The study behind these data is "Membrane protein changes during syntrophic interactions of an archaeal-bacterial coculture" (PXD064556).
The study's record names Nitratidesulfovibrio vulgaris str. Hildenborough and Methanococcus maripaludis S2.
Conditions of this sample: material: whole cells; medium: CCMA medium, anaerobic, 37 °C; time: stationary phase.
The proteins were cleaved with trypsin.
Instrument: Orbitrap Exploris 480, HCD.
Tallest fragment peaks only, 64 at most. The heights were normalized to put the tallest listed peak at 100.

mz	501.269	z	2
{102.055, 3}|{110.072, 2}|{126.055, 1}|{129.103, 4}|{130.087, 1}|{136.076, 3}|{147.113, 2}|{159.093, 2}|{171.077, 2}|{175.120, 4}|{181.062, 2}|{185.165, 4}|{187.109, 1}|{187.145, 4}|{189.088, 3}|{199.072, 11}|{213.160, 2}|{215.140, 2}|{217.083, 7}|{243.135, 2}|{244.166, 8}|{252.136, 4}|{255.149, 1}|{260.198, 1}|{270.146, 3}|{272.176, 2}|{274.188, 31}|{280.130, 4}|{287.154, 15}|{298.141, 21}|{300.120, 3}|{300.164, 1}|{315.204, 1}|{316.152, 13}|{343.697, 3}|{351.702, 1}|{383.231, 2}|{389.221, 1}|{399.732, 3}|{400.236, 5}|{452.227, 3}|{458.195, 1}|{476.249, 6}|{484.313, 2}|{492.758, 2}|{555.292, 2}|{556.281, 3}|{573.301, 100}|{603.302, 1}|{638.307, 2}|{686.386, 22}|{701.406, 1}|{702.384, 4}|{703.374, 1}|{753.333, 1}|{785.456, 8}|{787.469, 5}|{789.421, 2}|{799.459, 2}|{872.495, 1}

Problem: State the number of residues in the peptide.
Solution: 9 residues.

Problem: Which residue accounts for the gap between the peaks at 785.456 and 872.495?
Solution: Delta = 87.039; match: serine (S) (residue mass 87.032).

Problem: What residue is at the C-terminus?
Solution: Arginine (R).

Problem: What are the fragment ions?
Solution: a1 102.055; y1 175.120; VL-28 internal 185.165; SV internal 187.109; a2 189.088; b2-18 199.072; VL internal 213.160; b2 217.083; y2 274.188; y5^2 287.154; b3-18 298.141; PSD internal 300.120; b3 316.152; y6^2 343.697; y4 476.249; p-17^2 492.758; y5-18 555.292; y5-17 556.281; y5 573.301; y6 686.386; y7 785.456; y8 872.495

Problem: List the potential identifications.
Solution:
* ESVLPSDVR, 99%

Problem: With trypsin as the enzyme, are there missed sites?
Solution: There are none.